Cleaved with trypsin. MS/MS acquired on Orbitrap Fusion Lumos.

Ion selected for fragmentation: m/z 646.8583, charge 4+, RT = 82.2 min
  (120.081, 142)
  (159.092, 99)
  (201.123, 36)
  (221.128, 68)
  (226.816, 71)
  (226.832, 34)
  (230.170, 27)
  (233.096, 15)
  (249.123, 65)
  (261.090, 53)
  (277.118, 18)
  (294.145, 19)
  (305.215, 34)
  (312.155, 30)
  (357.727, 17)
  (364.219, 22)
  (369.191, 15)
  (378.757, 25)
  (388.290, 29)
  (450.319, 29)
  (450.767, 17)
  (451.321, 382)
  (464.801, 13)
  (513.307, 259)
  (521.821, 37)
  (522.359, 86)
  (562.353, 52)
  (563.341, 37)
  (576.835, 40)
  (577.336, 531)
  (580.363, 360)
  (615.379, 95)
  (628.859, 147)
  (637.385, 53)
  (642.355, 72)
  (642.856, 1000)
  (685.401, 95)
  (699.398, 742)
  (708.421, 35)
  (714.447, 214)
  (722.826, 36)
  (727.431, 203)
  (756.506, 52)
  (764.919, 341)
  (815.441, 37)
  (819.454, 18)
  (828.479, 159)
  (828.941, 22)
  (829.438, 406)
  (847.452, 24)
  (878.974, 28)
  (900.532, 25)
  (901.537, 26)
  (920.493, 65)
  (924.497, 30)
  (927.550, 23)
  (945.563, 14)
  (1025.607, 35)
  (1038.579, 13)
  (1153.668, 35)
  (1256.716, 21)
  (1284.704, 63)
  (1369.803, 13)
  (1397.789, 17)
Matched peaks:
y_1 451.321
y_2 580.363
y_3 727.431
y_3 2+ 364.219
y_4 828.479
y_5 927.550
b_4 756.506
b_4 2+ 378.757
b_7 1025.607
b_7 2+ 513.307
b_8 1153.668
b_8 2+ 577.336
b_9 1284.704
b_9 2+ 642.856
b_10 1397.789
b_10 2+ 699.398
b_11 2+ 764.919
b_12 2+ 829.438
b_13 2+ 878.974
y_2-H2O 562.353
y_2-NH3 563.341
y_6-H2O 1038.579
b_14-H2O 2+ 920.493
a_9 1256.716
a_10 1369.803
prec-H2O 4+ 642.355
internal VT 201.123
internal TF-CO 221.128
internal ME-CO 233.096
internal TF 249.123
internal ME 261.090
internal FE 277.118
Imm-F 120.081
cleaved tag 305.215
Proposed sequence: (tmtpro)-RPVVPGDQMIMEVTFEK(tmtpro)
Confidence: 99%
Formula: C103[13C]14H192N24[15N]4O32S2
Precursor mass error: -0.3 ppm
Matched intensity: 79%
Residues the ladder does not order: R1-V4, P5-D7
Probably co-isolated: (tmtpro)-GGPVVWLSEADAK(tmtpro) (3+, m/z 646.37): y_2 522.359, b_4 615.379, y_3 637.385, y_4 708.421, b_5 714.447, b_6 900.532, y_6 924.497